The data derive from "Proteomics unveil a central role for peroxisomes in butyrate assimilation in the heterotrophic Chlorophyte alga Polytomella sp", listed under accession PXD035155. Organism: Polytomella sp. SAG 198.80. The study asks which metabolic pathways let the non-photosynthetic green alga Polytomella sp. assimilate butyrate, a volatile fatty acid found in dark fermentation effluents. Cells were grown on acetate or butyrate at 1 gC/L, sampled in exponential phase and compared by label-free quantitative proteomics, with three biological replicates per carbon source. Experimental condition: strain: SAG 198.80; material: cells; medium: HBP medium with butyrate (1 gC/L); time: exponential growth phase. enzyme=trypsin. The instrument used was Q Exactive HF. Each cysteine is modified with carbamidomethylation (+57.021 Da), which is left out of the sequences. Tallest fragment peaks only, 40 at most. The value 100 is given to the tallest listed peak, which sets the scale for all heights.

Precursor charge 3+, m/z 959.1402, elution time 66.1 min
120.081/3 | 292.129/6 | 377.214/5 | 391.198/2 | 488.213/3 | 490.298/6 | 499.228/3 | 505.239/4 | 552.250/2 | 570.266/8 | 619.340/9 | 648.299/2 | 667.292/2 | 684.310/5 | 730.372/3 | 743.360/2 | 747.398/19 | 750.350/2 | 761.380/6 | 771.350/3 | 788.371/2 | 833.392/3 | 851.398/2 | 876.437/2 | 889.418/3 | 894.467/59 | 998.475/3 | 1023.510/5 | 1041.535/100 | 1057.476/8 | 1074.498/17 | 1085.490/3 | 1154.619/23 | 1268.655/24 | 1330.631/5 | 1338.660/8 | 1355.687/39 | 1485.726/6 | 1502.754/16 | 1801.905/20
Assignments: {"y3 +TTR": 377.21, "y4 +L": 490.30, "y5 +E": 619.34, "y6 +Q": 747.40, "y7 +F": 894.47, "y8 +F": 1041.54, "y9 +L": 1154.62, "y10 +N": 1268.66, "y11 +S": 1355.69, "y12 +F": 1502.75, "y15 +PTT": 1801.91, "b3 +SGF": 292.13, "b4 +V": 391.20, "b5 +N": 505.24, "b7 +PW": 788.37, "b8 +T": 889.42, "b10 +NA": 1074.50, "y6-17": 730.37, "y11-17": 1338.66, "y12-17": 1485.73, "b5-17": 488.21, "b7-17": 771.35, "b10-17": 1057.48, "internal-NPWT": 499.23, "internal-PWTNA": 570.27, "internal-PTTFSN": 648.30, "immonium F": 120.08}
Candidate peptides:
#1 SGFVNPWTNAPTTFSNLFFQELTTR, 0.99
Mods: none; Precursor mass error: +0.4 ppm; Protein: Cytochrome c peroxidase, mitochondrial (PPAR00522_LOCUS15961, A0A7S0V7B4); Residues: 273-297